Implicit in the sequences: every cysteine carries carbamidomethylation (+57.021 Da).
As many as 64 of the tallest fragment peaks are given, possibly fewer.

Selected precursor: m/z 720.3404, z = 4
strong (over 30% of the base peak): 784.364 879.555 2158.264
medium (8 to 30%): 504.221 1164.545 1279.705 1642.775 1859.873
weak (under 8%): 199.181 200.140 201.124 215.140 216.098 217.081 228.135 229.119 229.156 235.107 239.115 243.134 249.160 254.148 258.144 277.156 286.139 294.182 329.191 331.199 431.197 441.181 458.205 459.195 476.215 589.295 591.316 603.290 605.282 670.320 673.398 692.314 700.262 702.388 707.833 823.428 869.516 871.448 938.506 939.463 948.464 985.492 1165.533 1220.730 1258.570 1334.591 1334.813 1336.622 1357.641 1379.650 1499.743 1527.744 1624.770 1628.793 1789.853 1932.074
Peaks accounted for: b2 +TH = 239.12, b4 +SD = 441.18, b12 = 1258.57, b13 +V = 1357.64, b14++ +G = 707.83, b15 +L = 1527.74, b16 +D = 1642.78, b17 +F = 1789.85, b13-H2O++ = 670.32, b16-H2O = 1624.77, b18-NH3 = 1859.87, a15 = 1499.74
Ranking: {"THSDSKPYGPTSVGLDFSLPGMEHVYG": "fair"}
Neutral mass: 2877.332 Da

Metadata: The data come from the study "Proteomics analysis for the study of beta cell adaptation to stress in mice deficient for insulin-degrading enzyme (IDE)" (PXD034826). The sample was obtained from Mus musculus. The sample: strain: NOD; material: pancreatic islets. Proteins were cut into peptides with trypsin. The spectra were recorded on timsTOF. Where isotope peaks gave a fragment's charge, it was converted to its singly charged m/z.